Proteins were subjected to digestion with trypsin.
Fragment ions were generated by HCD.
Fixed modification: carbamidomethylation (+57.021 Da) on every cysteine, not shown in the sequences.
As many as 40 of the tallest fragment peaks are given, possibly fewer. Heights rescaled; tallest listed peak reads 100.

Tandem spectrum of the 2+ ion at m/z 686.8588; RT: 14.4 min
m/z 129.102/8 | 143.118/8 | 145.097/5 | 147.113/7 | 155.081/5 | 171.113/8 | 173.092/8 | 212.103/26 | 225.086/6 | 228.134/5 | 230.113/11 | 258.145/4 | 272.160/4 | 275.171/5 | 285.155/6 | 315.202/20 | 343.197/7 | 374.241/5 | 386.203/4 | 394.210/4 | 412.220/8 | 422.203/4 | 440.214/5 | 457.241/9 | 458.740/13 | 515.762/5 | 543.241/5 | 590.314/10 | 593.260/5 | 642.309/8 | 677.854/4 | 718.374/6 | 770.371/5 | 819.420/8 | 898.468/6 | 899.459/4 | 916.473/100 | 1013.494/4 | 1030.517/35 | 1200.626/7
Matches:
1. ATGLNPTQSEVQK - firm
Mods: none | Chemical formula: C57H97N17O22 | Theoretical neutral mass: 1371.6994 Da | Intensity explained: 91% | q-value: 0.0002 | Observed mass: 1371.703 Da | Order taken from the database: A1-T2, S9-E10
Annotated peaks:
* 916.473 = y(8)
* 1030.517 = y(9)
* 212.103 = b(3)-H2O
* 315.202 = a(4)
* 458.740 = y(8)^2+
* 230.113 = b(3)
* 590.314 = y(5)
* 457.241 = b(5)
* 143.118 = int(GL-CO)
* 819.420 = y(7)
* 129.102 = y(1)-H2O
* 171.113 = int(GL)
* 173.092 = b(2)
* 642.309 = int(PTQSEV)
* 343.197 = b(4)
* 147.113 = y(1)
* 1200.626 = y(11)
* 285.155 = int(GLN)
* 898.468 = y(8)-H2O
* 718.374 = y(6)
* 145.097 = a(2)
* 440.214 = b(5)-NH3
* 275.171 = y(2)
* 374.241 = y(3)
* 515.762 = y(9)^2+
* 155.081 = b(2)-H2O
* 228.134 = int(LN)
* 543.241 = int(PTQSE)
* 258.145 = y(2)-NH3
* 1013.494 = y(9)-NH3
* 677.854 = precursor-H2O^2+
* 272.160 = int(TGL)
* 386.203 = int(TGLN)